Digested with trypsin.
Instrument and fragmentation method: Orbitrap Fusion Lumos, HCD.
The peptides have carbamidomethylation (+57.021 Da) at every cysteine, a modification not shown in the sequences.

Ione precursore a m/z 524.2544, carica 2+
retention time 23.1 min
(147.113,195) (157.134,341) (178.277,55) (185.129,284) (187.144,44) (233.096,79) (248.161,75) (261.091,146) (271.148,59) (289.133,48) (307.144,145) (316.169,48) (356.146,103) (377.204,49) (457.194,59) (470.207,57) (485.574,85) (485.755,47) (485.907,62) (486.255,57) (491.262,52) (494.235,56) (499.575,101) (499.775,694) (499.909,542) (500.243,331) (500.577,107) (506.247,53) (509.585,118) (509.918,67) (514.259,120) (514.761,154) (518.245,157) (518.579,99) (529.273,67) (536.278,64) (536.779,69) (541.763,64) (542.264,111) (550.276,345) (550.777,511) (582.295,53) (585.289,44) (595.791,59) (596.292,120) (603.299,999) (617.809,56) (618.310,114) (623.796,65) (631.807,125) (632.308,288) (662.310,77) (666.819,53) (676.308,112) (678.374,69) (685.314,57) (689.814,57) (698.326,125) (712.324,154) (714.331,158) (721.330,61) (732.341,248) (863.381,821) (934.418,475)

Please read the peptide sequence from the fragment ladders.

With a charge of 2+, the precursor at m/z 524.2544 amounts to 1046.494 Da as a neutral molecule.

Series: y; read from: C-terminus; start: water plus a proton (19.018):
y1 147.113: +128.095 = K
y2 248.161: +101.048 = T
y3 377.204: +129.043 = E
y4 506.247: +129.043 = E
y5 603.299: +97.052 = P
y6 732.341: +129.042 = E
y7 863.381: +131.040 = M
y8 934.418: +71.037 = A
Gap from the last y ion to MH+: 113.08 = L/I

b ions, from the N-terminus, starting at a proton (1.007):
b2 185.129: +184.122 = a gap (could be A + L/I, in either order)
b3 316.169: +131.040 = M
b5 542.264: +226.095 = a gap (could be E + P, in either order)

The match is the peptide LAMEPEETK. Its calculated mass is 1046.495 Da. The mass differences alone cannot distinguish L from I.

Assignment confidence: 99%
Peak annotations: 603.30 y5, 863.38 y7, 934.42 y8, 157.13 a2, 185.13 b2, 732.34 y6, 147.11 y1, 714.33 y6-H2O, 542.26 b5, 356.15 EPE internal, 248.16 y2, 457.19 PEET internal, 506.25 y4, 377.20 y3, 316.17 b3, 585.29 y5-H2O